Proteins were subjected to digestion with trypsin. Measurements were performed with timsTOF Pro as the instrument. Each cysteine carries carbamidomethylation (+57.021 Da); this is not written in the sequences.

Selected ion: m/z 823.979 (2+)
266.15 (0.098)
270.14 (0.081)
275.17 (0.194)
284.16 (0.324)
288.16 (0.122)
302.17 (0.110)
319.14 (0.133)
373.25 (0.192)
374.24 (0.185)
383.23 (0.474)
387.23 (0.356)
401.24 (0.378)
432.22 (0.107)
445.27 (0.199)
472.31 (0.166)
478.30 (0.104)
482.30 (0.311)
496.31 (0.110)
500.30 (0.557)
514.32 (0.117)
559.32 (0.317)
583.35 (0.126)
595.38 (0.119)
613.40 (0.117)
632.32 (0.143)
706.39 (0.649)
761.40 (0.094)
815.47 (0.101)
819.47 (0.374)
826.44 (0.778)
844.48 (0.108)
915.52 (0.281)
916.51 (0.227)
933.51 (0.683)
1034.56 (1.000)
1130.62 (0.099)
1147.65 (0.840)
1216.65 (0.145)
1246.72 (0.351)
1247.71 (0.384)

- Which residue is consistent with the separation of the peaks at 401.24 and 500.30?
  The step is 99.06; valine (V) has residue mass 99.07 and matches it.

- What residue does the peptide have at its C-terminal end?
  It is lysine (K).

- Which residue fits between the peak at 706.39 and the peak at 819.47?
  With a residue mass of 113.08, leucine or isoleucine (L/I) matches the gap of 113.08.

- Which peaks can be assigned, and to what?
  [(275.17, "y2 +QK"), (374.24, "y3 +V"), (445.27, "y4 +A"), (559.32, "y5 +N"), (706.39, "y6 +F"), (819.47, "y7 +L"), (933.51, "y8 +N"), (1034.56, "y9 +T"), (1147.65, "y10 +L"), (1246.72, "y11 +V"), (302.17, "b3 +IST"), (401.24, "b4 +V"), (500.30, "b5 +V"), (613.40, "b6 +L"), (916.51, "y8-NH3"), (1130.62, "y10-NH3"), (284.16, "b3-H2O"), (383.23, "b4-H2O"), (482.30, "b5-H2O"), (595.38, "b6-H2O"), (373.25, "a4"), (472.31, "a5"), (815.47, "parent-NH3^2"), (270.14, "STV-H2O internal"), (288.16, "STV internal"), (387.23, "STVV internal"), (432.22, "FNAV internal")]

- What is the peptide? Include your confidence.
  ISTVVLTNLFNAVQK (very strong)

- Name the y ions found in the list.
  y2, y3, y4, y5, y6, y7, y8, y9, y10 and y11.

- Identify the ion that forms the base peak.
  The ion y9 gives the peak at m/z 1034.56; it corresponds to the last 9 residues (TNLFNAVQK), charge 1+.

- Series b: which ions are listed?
  b3, b4, b5 and b6.